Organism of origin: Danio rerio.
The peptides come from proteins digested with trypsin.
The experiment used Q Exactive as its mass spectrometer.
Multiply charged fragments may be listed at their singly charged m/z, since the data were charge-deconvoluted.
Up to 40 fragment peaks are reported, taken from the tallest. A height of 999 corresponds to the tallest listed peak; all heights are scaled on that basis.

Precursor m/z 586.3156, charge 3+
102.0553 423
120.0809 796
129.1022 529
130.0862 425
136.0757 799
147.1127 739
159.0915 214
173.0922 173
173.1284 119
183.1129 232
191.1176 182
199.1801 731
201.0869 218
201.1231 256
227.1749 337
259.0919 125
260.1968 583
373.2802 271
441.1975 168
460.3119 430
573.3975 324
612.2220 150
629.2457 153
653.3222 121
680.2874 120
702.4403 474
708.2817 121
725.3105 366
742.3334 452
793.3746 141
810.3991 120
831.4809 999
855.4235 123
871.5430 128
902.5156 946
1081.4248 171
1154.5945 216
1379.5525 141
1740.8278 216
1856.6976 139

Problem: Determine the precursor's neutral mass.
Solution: 1755.925 Da = 3 × (m/z − 1.00728).

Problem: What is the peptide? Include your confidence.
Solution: LLDDNGNIAEELSILK - 99%

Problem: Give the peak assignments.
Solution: 147.1127 is y1, 260.1968 is y2, 373.2802 is y3, 460.3119 is y4, 573.3975 is y5, 702.4403 is y6, 831.4809 is y7, 902.5156 is y8, 227.1749 is b2, 742.3334 is b7, 855.4235 is b8, 129.1022 is y1-H2O, 130.0862 is y1-NH3, 725.3105 is b7-NH3, 199.1801 is a2, 173.0922 is internal-AE-CO, 173.1284 is internal-LS-CO, 183.1129 is internal-LS-H2O, 201.0869 is internal-AE, 201.1231 is internal-LS, 259.0919 is internal-EE, 102.0553 is E immonium

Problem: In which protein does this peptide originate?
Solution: Selenoprotein F (selenof, Q802F3), residues 121 to 136.

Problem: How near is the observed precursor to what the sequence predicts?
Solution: We calculate m/z 586.3158, so the error is -0.3 ppm.

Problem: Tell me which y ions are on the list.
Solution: y1, y2, y3, y4, y5, y6, y7 and y8.

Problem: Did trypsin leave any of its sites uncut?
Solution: None.